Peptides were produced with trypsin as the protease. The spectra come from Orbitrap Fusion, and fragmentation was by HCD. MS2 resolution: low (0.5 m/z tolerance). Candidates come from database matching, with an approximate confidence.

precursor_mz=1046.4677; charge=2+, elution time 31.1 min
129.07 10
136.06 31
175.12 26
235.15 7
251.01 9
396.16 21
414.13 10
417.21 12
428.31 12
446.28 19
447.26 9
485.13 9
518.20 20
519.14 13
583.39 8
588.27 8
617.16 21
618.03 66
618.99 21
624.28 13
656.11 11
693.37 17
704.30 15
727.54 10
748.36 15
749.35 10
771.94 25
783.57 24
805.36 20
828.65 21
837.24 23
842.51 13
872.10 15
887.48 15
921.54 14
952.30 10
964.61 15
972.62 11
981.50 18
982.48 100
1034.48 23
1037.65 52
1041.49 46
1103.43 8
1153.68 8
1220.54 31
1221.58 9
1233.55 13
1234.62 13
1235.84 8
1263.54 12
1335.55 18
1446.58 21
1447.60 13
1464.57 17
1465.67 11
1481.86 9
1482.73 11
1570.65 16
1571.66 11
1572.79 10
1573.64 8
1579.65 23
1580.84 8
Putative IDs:
1. YSYVDEN(+0.98)GETKTWTGQGR 98%
Mods: deamidation on N7
Calculated mass: 2090.9181 Da
Mass error: +1.3 ppm
Assignments:
m/z 175.12: y1
m/z 251.01: b2
m/z 396.16: b3-H2O
m/z 414.13: b3
m/z 417.21: y4
m/z 485.13: a4
m/z 518.20: y5
m/z 704.30: y6
m/z 805.36: y7
m/z 921.54: y16++
m/z 1034.48: y9
m/z 1037.65: parent-H2O++
m/z 1220.54: y11
m/z 1221.58: y11 isotope
m/z 1335.55: y12
m/z 1446.58: y13-H2O
m/z 1464.57: y13
m/z 1465.67: y13 isotope
m/z 1579.65: y14
m/z 1580.84: y14 isotope